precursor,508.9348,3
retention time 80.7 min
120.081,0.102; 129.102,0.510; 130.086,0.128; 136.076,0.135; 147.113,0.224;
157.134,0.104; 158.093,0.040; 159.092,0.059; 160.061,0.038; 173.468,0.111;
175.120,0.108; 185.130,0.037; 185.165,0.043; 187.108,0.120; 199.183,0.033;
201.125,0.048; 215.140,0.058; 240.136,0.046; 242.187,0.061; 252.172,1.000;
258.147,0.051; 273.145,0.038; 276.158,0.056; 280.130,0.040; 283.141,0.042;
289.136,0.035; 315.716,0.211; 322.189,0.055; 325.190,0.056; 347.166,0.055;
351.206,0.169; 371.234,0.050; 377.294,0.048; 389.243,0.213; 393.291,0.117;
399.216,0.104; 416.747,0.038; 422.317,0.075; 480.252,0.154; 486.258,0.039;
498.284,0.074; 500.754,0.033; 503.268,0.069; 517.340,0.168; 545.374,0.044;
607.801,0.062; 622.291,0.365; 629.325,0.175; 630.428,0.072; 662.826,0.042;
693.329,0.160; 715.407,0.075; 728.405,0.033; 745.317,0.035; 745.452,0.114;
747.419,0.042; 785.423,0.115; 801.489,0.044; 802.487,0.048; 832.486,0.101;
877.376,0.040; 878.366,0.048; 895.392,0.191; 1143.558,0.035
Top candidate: KT(fo)GSYGALAEITASK
ID confidence: 15%
Lower-ranked matches: (fo)-KTGSYGALAEITASK 10%; other 75%
The site of the modification is ambiguous.
Precursor neutral mass: 1523.783 Da
Fragment matches under the best match: y1 (147.113), y8 (832.486), y8 2+ (416.747), b2 (258.147), b5 2+ (283.141), b6 (622.291), b7 (693.329), b7 2+ (347.166), y1-H2O (129.102), y1-NH3 (130.086), b2-H2O (240.136), parent-NH3 3+ (503.268), Y immonium (136.076)

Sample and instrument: The sample was taken from Homo sapiens. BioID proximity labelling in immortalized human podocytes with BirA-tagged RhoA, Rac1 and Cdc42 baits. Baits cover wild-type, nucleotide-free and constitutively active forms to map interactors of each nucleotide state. The sample: material: immortalized podocytes, streptavidin pulldown; treatment: BioID bait Cdc42; genotype: wild type. Protease: trypsin. Spectra were acquired on Orbitrap Fusion.